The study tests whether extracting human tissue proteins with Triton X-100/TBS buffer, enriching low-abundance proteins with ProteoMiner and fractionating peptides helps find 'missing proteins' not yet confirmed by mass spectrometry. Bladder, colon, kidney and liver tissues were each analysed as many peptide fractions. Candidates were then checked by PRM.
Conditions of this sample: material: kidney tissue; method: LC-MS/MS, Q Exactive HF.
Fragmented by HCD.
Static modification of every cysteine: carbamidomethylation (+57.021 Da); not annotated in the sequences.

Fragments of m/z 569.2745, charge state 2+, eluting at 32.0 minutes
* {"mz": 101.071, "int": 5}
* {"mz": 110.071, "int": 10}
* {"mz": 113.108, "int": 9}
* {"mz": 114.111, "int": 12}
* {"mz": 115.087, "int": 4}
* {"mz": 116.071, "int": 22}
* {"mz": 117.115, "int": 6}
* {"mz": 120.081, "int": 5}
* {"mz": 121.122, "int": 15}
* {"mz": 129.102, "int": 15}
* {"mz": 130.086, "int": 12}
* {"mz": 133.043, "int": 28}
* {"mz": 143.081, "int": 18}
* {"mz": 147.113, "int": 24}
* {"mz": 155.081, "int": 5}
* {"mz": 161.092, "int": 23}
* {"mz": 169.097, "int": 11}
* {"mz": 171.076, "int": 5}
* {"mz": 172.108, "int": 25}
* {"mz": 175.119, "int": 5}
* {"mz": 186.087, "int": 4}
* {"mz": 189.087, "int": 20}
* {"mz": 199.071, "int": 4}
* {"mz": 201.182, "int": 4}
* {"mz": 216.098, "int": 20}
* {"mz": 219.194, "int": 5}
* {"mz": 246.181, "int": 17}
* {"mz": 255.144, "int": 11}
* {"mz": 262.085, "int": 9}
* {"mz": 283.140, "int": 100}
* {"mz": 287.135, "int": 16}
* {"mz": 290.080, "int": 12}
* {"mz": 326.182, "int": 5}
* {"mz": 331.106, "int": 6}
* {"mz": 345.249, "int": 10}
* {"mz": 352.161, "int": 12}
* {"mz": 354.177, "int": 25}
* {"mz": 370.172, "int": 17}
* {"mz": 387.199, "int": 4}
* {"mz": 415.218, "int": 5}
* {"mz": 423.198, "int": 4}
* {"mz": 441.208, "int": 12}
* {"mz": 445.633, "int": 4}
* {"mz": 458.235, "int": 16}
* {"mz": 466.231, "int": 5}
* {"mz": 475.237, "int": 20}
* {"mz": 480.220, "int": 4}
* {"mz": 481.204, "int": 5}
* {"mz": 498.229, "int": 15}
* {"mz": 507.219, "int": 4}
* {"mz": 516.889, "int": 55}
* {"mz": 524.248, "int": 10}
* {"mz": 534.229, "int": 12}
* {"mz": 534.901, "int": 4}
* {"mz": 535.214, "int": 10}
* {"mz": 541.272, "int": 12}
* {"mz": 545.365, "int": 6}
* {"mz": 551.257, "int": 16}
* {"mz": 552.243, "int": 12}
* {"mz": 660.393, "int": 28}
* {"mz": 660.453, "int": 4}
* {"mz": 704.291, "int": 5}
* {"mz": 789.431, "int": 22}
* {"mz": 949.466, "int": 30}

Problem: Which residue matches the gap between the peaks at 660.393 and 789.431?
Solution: They sit 129.038 apart, and that matches glutamate (E) (residue mass 129.043).

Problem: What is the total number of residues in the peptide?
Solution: The peptide is 10 residues long.

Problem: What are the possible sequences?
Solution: STCEDSIVVK (near certain)

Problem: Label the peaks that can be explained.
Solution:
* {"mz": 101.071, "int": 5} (?)
* {"mz": 110.071, "int": 10} (?)
* {"mz": 113.108, "int": 9} (?)
* {"mz": 114.111, "int": 12} (?)
* {"mz": 115.087, "int": 4} (?)
* {"mz": 116.071, "int": 22} (?)
* {"mz": 117.115, "int": 6} (?)
* {"mz": 120.081, "int": 5} (?)
* {"mz": 121.122, "int": 15} (?)
* {"mz": 129.102, "int": 15} (y1-H2O)
* {"mz": 130.086, "int": 12} (y1-NH3)
* {"mz": 133.043, "int": 28} (imm. C(cam))
* {"mz": 143.081, "int": 18} (?)
* {"mz": 147.113, "int": 24} (y1)
* {"mz": 155.081, "int": 5} (?)
* {"mz": 161.092, "int": 23} (a2)
* {"mz": 169.097, "int": 11} (?)
* {"mz": 171.076, "int": 5} (b2-H2O)
* {"mz": 172.108, "int": 25} (?)
* {"mz": 175.119, "int": 5} (?)
* {"mz": 186.087, "int": 4} (?)
* {"mz": 189.087, "int": 20} (b2)
* {"mz": 199.071, "int": 4} (?)
* {"mz": 201.182, "int": 4} (?)
* {"mz": 216.098, "int": 20} (?)
* {"mz": 219.194, "int": 5} (?)
* {"mz": 246.181, "int": 17} (y2)
* {"mz": 255.144, "int": 11} (?)
* {"mz": 262.085, "int": 9} (?)
* {"mz": 283.140, "int": 100} (?)
* {"mz": 287.135, "int": 16} (?)
* {"mz": 290.080, "int": 12} (?)
* {"mz": 326.182, "int": 5} (?)
* {"mz": 331.106, "int": 6} (b3-H2O)
* {"mz": 345.249, "int": 10} (y3)
* {"mz": 352.161, "int": 12} (?)
* {"mz": 354.177, "int": 25} (?)
* {"mz": 370.172, "int": 17} (?)
* {"mz": 387.199, "int": 4} (?)
* {"mz": 415.218, "int": 5} (int(DSIV))
* {"mz": 423.198, "int": 4} (?)
* {"mz": 441.208, "int": 12} (?)
* {"mz": 445.633, "int": 4} (?)
* {"mz": 458.235, "int": 16} (?)
* {"mz": 466.231, "int": 5} (y8-H2O^2)
* {"mz": 475.237, "int": 20} (y8^2)
* {"mz": 480.220, "int": 4} (?)
* {"mz": 481.204, "int": 5} (?)
* {"mz": 498.229, "int": 15} (?)
* {"mz": 507.219, "int": 4} (?)
* {"mz": 516.889, "int": 55} (?)
* {"mz": 524.248, "int": 10} (?)
* {"mz": 534.229, "int": 12} (?)
* {"mz": 534.901, "int": 4} (?)
* {"mz": 535.214, "int": 10} (?)
* {"mz": 541.272, "int": 12} (?)
* {"mz": 545.365, "int": 6} (y5)
* {"mz": 551.257, "int": 16} (?)
* {"mz": 552.243, "int": 12} (?)
* {"mz": 660.393, "int": 28} (y6)
* {"mz": 660.453, "int": 4} (?)
* {"mz": 704.291, "int": 5} (?)
* {"mz": 789.431, "int": 22} (y7)
* {"mz": 949.466, "int": 30} (y8)